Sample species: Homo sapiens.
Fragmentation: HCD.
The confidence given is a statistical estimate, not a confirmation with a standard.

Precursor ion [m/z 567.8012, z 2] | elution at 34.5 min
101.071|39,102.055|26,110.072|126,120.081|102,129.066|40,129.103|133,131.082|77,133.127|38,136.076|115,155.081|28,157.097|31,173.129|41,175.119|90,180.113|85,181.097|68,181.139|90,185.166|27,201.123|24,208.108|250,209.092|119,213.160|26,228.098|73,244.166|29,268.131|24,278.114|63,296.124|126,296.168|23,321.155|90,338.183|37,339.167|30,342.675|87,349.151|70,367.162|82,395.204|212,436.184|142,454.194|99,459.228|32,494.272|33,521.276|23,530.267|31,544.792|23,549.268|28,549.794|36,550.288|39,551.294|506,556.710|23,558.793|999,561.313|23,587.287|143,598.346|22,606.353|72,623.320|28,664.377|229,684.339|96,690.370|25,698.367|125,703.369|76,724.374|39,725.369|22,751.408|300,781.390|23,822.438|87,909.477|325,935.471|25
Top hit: QPSASLGVGYR
Est. probability: 99%
Mods: none; Calculated monoisotopic mass: 1133.5829 Da; Error: +4.3 ppm; Intensity explained: 64%; Backbone bonds with an ion: 9 of 10; Source protein: RNA-binding protein 14 (RBM14, Q96PK6)
Annotated peaks:
- 101.07: a_1
- 129.10: GV-CO internal
- 136.08: Imm-Y
- 157.10: GV internal
- 173.13: SL-CO internal
- 175.12: y_1
- 201.12: SL internal
- 208.11: b_2-H2O
- 209.09: b_2-NH3
- 296.12: b_3-NH3
- 321.16: y_2-NH3
- 338.18: y_2
- 367.16: b_4-NH3
- 395.20: y_3
- 454.19: b_5-NH3
- 494.27: y_4
- 551.29: y_5
- 558.79: p-H2O++
- 623.32: b_7-H2O
- 664.38: y_6
- 751.41: y_7
- 822.44: y_8
- 909.48: y_9